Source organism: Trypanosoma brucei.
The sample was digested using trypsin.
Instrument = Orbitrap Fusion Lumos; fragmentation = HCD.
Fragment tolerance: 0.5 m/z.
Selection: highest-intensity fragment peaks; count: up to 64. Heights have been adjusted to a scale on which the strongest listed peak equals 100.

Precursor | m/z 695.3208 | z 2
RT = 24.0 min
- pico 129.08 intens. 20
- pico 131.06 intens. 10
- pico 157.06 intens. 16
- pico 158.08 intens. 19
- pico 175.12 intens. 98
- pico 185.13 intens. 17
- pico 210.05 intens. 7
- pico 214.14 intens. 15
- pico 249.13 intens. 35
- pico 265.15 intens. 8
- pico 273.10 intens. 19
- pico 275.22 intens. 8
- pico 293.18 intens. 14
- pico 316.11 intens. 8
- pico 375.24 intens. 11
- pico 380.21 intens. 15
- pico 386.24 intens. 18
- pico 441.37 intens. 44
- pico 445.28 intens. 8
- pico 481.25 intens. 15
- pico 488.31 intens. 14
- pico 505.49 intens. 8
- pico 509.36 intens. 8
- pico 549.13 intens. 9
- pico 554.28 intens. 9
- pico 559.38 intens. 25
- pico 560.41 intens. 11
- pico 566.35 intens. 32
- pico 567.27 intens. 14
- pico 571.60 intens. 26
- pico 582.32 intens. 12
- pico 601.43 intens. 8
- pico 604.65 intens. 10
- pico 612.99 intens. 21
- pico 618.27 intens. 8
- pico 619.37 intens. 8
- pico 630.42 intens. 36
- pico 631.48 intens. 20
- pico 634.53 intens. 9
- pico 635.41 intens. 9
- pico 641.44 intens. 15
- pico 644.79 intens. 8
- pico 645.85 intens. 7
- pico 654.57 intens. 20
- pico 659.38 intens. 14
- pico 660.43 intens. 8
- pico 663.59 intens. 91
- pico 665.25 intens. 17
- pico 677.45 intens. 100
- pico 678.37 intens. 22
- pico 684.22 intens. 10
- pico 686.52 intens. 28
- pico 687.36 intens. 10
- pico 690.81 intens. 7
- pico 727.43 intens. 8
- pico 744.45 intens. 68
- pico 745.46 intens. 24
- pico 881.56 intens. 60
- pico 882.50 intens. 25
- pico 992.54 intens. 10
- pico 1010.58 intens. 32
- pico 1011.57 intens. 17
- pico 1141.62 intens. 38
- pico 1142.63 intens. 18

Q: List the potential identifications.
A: {"TM(+15.99)MEHNAALAER": "very high, 99%"}

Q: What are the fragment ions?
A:
y1 +R: 175.12
y3 +AE: 375.24
y4 +L: 488.31
y5 +A: 559.38
y6 +A: 630.42
y7 +N: 744.45
y8 +H: 881.56
y8^2+: 441.37
y9 +E: 1010.58
y10 +M: 1141.62
y10^2+: 571.60
y11^2+ +M(+15.99): 644.79
b2 +TM(+15.99): 249.13
b3 +M: 380.21
b4 +E: 509.36
y1-18: 157.06
y7-17: 727.43
y9-18: 992.54
a4: 481.25
a5: 618.27
precursor-18^2+: 686.52
y5 isotope: 560.41
y7 isotope: 745.46
y8 isotope: 882.50
y9 isotope: 1011.57
y10 isotope: 1142.63

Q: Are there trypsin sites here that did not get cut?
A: None were missed.

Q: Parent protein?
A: Trichohyalin-plectin-homology domain-containing protein (Tb11.01.2800, Q383H7), residues 247 to 258.

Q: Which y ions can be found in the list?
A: y1, y3, y4, y5, y6, y7, y8, y9, y10 and y11.

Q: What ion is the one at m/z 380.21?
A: m/z 380.21 corresponds to b3, i.e. the first 3 residues (TMM), charge 1+.